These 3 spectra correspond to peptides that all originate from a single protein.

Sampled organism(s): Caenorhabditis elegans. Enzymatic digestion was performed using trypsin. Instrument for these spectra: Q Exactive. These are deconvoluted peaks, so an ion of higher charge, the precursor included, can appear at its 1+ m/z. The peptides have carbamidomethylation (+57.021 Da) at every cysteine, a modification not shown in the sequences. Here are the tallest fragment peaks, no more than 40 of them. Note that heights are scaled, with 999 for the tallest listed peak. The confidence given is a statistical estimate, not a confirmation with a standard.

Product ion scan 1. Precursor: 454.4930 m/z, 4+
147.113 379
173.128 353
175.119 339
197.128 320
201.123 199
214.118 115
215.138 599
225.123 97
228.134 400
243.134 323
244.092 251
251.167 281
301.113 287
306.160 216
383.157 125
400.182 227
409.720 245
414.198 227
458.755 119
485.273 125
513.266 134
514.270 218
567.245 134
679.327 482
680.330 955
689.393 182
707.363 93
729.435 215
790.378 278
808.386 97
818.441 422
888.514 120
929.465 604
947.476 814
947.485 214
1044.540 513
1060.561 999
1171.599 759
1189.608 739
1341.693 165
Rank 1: VNEGLLELEEEERKK
Estimated probability: 99%
Close rivals: n/a
Labelled peaks:
1060.561,y(8)
947.476,y(7)
1171.599,y(9)-H2O
1189.608,y(9)
929.465,y(7)-H2O
215.138,int LE-CO
818.441,y(6)
147.113,y(1)
243.134,int LE
301.113,int NEG
244.092,int NE
409.720,y(6)²⁺
400.182,b(4)
414.198,int NEGL
689.393,y(5)
513.266,b(5)
485.273,a(5)
383.157,b(4)-NH3
214.118,b(2)
225.123,int LE-H2O

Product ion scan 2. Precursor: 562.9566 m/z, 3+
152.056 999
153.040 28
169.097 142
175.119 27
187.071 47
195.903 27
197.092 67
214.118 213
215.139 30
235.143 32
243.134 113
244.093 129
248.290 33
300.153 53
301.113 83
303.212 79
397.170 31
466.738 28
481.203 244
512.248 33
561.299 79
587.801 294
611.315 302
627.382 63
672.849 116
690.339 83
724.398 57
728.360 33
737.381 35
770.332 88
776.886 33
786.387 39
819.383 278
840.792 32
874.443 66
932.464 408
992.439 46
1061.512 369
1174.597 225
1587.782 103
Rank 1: VNEGLLELEEEERK
Estimated probability: 99%
Close rivals: n/a
Labelled peaks:
932.464,y(7)
1061.512,y(8)
587.801,y(9)²⁺
819.383,y(6)
1174.597,y(9)
214.118,b(2)
244.093,int NE
672.849,y(11)²⁺
243.134,int LE
1587.782,y(13)
301.113,int NEG
690.339,y(5)
561.299,y(4)
303.212,y(2)
197.092,b(2)-NH3
300.153,int EGL
187.071,int EG
737.381,y(12)²⁺
215.139,int LE-CO
466.738,y(7)²⁺

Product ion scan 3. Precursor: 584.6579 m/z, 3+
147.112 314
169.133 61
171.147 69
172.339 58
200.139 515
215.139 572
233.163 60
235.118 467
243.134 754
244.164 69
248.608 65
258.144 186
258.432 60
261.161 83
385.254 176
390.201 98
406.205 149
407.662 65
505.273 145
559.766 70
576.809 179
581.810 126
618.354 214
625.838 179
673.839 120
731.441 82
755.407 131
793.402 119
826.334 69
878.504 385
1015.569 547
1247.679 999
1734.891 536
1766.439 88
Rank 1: LEFLPHHFLLVGSSR
Estimated probability: 99%
Close rivals: n/a
Labelled peaks:
1247.679,b(10)
243.134,b(2)
215.139,a(2)
1015.569,y(9)
235.118,int PH
878.504,y(8)
618.354,y(6)
576.809,y(10)²⁺
406.205,y(4)
505.273,y(5)
755.407,y(13)²⁺
390.201,b(3)
261.161,int FL
731.441,y(7)
233.163,int FL-CO

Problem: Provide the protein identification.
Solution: WD repeat-containing protein 46 (wdr-46, Q19873).

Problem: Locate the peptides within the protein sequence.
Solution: LEFLPHHFLLVGSSR (254-268), VNEGLLELEEEERK (493-506), VNEGLLELEEEERKK (493-507).

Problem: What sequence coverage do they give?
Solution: 30 of 580 residues covered (5%).